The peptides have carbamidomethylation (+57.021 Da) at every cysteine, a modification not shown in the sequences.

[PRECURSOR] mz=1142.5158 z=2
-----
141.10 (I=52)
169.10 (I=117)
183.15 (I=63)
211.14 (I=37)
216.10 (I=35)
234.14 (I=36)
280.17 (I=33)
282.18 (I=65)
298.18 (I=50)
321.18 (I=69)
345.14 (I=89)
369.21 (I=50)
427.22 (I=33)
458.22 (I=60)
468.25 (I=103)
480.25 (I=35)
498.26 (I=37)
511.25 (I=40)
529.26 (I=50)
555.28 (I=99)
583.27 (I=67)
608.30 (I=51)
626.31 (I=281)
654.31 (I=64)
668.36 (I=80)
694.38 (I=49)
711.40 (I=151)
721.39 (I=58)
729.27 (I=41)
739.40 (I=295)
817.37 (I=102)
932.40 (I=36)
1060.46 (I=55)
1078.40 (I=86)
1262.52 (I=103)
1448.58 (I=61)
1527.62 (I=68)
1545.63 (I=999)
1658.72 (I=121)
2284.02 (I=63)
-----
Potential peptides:
1. APISQ(deam)QLPGESDQDYADFSSK 95%
PTMs: deamidation on Q5 | Chemical formula: C98H146N24O39 | Precursor error: -0.4 ppm | Matched intensity: 92% | Measured neutral mass: 2283.017 Da | Residues whose order the peaks leave open: A1-P2, G9-E10, S11-D12, S20-K21
Peak identities:
-----
141.10 (I=52) (a2)
169.10 (I=117) (b2)
183.15 (I=63) (int PI-CO)
211.14 (I=37) (int PI)
216.10 (I=35) (n/a)
234.14 (I=36) (y2)
280.17 (I=33) (int PIS-H2O)
282.18 (I=65) (b3)
298.18 (I=50) (int PIS)
321.18 (I=69) (y3)
345.14 (I=89) (int SQ(deam)Q)
369.21 (I=50) (b4)
427.22 (I=33) (int PISQ(deam))
458.22 (I=60) (int ISQ(deam)Q)
468.25 (I=103) (y4)
480.25 (I=35) (b5-H2O)
498.26 (I=37) (b5)
511.25 (I=40) (n/a)
529.26 (I=50) (n/a)
555.28 (I=99) (int PISQ(deam)Q)
583.27 (I=67) (y5)
608.30 (I=51) (b6-H2O)
626.31 (I=281) (b6)
654.31 (I=64) (y6)
668.36 (I=80) (int PISQ(deam)QL)
694.38 (I=49) (n/a)
711.40 (I=151) (a7)
721.39 (I=58) (b7-H2O)
729.27 (I=41) (n/a)
739.40 (I=295) (b7)
817.37 (I=102) (y7)
932.40 (I=36) (y8)
1060.46 (I=55) (y9)
1078.40 (I=86) (n/a)
1262.52 (I=103) (y11)
1448.58 (I=61) (y13)
1527.62 (I=68) (y14-H2O)
1545.63 (I=999) (y14)
1658.72 (I=121) (y15)
2284.02 (I=63) (parent)
-----

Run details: Origin (species): Nicotiana benthamiana. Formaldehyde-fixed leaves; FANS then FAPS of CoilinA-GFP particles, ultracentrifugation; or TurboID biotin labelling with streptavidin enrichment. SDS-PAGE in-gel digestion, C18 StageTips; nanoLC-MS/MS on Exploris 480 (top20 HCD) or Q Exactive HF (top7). Conditions of this sample: material: leaf; extract: streptavidin-enriched biotinylated proteins; treatment: biotin labelling; method: Q Exactive HF, top7; pooled peak list. Protein digestion was performed with trypsin. Fragment peaks have been charge-reduced to 1+ wherever their charge could be determined.